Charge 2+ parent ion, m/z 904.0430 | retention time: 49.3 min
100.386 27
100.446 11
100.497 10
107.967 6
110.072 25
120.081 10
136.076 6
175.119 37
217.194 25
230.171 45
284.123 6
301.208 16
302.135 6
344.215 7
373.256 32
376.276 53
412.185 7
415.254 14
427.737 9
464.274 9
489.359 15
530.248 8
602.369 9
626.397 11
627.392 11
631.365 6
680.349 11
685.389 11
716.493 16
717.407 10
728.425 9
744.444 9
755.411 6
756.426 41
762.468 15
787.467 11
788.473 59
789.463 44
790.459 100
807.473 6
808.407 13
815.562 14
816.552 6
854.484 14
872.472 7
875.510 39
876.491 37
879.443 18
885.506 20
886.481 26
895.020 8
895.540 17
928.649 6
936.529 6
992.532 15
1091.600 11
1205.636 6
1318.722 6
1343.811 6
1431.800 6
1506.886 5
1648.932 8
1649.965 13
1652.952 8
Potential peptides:
  [TMT6plex]-AYSEQAIVNLLK[TMT6plex] | 99%
Mods: a TMT 6/10/11-plex tag on the N-terminus and a TMT 6/10/11-plex tag on K12
Molecular formula: C77[13C]8H141N17[15N]2O23
Monoisotopic mass: 1806.0657 Da
Bond coverage: 10 of 11
Residues the ladder does not order: S3-E4
Peak assignments: immonium Y (136.076), tag ion (230.171), b1 (301.208), y1 (376.276), b2 (464.274), y2 (489.359), b4 (680.349), y4 (716.493), b5 (808.407), y5 (815.562), b6 (879.443), parent-H2O(2+) (895.020), parent-NH3(2+) (895.540), y6 (928.649), b7 (992.532), b8 (1091.600), b9 (1205.636), b10 (1318.722), y10 (1343.811), b11 (1431.800), y11 (1506.886)

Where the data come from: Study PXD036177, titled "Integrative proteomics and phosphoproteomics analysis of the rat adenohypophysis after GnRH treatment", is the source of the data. Sample organism: Rattus norvegicus. The sample: material: adenohypophysis; multiplexed conditions: negative control and GnRH (gonadorelin) treated. The proteins were cleaved with trypsin. Instrument and fragmentation method: Q Exactive HF, HCD.